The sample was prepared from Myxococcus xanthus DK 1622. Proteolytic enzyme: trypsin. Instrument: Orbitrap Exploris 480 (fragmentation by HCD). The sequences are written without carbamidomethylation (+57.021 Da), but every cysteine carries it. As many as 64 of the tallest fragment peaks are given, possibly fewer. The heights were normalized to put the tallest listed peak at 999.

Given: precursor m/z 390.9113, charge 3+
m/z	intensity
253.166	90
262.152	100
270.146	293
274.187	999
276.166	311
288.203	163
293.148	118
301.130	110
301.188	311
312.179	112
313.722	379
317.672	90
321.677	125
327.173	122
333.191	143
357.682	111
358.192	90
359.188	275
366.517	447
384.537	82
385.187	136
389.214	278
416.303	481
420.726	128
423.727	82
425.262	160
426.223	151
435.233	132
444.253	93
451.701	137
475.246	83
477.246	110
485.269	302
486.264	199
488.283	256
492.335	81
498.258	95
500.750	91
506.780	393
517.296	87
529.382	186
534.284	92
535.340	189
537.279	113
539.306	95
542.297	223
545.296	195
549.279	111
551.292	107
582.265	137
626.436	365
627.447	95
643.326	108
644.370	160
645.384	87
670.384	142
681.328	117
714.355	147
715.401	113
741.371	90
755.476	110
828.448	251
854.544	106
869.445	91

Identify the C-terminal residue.
Lysine, i.e. K.

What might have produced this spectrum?
TSKVEPLIRK
Estimated confidence: 99%

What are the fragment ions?
- 313.722: y5(2+)
- 321.677: b6(2+)
- 517.296: a5
- 529.382: y4
- 535.340: y9(2+)
- 545.296: b5
- 626.436: y5
- 755.476: y6
- 854.544: y7
Apparently also in the isolation window: TTNHAGVVDVR (3+), giving y2 274.187, y3 389.214, y4 488.283, b6 582.265, y6 644.370, b7 681.328